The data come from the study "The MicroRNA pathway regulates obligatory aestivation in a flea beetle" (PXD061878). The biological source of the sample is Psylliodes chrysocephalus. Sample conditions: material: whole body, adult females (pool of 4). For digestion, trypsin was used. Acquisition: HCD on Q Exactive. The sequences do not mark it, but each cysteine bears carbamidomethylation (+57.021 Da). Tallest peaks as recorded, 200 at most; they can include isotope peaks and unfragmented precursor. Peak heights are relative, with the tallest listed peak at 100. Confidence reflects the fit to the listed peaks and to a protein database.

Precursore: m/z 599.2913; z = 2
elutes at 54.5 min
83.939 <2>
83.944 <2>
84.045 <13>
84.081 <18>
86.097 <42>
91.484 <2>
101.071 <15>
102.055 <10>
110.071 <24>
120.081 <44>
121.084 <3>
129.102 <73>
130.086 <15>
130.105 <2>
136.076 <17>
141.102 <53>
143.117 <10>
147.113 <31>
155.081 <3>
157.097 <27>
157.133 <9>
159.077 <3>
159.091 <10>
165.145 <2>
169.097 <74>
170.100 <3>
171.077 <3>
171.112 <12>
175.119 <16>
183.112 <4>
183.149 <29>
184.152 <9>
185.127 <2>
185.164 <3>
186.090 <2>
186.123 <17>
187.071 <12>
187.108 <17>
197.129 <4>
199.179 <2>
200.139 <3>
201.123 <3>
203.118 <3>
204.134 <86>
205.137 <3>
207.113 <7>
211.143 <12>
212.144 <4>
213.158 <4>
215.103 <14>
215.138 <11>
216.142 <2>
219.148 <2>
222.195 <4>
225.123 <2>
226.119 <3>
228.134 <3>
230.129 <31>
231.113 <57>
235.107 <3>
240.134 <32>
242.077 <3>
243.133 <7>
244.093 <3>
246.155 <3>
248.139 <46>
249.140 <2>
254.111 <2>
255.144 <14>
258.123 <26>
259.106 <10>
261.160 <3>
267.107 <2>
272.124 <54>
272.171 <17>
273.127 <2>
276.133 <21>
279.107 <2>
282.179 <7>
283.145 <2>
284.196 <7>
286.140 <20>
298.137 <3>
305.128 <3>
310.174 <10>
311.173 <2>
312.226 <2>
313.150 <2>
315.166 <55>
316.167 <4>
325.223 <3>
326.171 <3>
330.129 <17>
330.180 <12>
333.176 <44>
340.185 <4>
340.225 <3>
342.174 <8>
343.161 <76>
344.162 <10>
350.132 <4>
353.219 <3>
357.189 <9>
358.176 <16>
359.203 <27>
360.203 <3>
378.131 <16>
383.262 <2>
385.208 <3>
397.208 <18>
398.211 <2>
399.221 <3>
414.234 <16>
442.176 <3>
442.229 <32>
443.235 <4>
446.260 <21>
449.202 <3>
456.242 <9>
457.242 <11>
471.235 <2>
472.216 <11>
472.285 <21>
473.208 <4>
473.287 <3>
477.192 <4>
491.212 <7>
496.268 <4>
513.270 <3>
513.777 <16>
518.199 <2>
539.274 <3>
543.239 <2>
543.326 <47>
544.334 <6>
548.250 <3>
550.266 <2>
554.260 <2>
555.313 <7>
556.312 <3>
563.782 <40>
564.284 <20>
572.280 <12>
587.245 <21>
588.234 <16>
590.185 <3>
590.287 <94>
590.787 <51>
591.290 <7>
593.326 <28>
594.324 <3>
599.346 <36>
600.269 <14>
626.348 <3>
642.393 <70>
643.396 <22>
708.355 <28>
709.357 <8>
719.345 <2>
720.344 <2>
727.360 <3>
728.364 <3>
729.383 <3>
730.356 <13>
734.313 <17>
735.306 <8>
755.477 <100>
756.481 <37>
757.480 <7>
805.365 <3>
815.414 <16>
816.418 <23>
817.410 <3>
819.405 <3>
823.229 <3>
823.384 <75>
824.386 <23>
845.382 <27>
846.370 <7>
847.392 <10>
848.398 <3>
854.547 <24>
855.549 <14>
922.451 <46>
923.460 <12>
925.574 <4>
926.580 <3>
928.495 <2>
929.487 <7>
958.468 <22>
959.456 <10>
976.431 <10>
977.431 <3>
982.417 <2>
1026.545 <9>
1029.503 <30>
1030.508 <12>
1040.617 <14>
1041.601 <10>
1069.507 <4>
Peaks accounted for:
y1 +K	147.113
y2 +G	204.134
y3 +E	333.176
y4 +L	446.260
y5 +F	593.326
y6 +D	708.355
y7 +D	823.384
y8 +V	922.451
b2 +QF	276.133
y1-H2O	129.102
y1-NH3	130.086
y2-H2O	186.123
y2-NH3	187.108
y3-H2O	315.166
y7-H2O	805.365
b2-H2O	258.123
b2-NH3	259.106
b3-H2O	357.189
b3-NH3	358.176
b4-H2O	472.216
b5-H2O	587.245
b5-NH3	588.234
b6-H2O	734.313
b7-H2O	847.392
b8-H2O	976.431
a1	101.071
a2	248.139
parent-H2O²⁺	590.287
int VDD	330.129
int DDF	378.131
int DDFL	491.212
immonium E-H2O	84.045
immonium K-NH3	84.081
immonium L/I	86.097
immonium E	102.055
immonium F	120.081
immonium F isotope	121.084
y1-H2O isotope	130.105
y2 isotope	205.137
a2 isotope	249.140
y3-H2O isotope	316.167
parent-H2O²⁺ isotope	590.787
parent-H2O²⁺ 2nd isotope	591.290
y5 isotope	594.324
y6 isotope	709.357
y7 isotope	824.386
b7-H2O isotope	848.398
y8 isotope	923.460
b8-H2O isotope	977.431
Proposed peptide: QFVDDFLEGK
Match confidence: secure
Monoisotopic mass: 1196.5714 Da; Error: -2.8 ppm; Intensity explained: 40%; Bond coverage: 8 of 9; Source protein: Protein disulfide-isomerase (PSYICH_LOCUS9341, A0A9P0GF67); Location: 342-351; Protein's organism: Psylliodes chrysocephalus; Order not shown by the fragments: Q1-F2
Likely interfering peptide: GVDAVIVAISPR, 2+, precursor 598.85. Ions: b2 157.097, y1 175.119, b3 272.124, y2 272.171, b4 343.161, y3 359.203, b5 442.229, y4 472.285, y5 543.326, b6 555.313, y6 642.393, y7 755.477, y8 854.547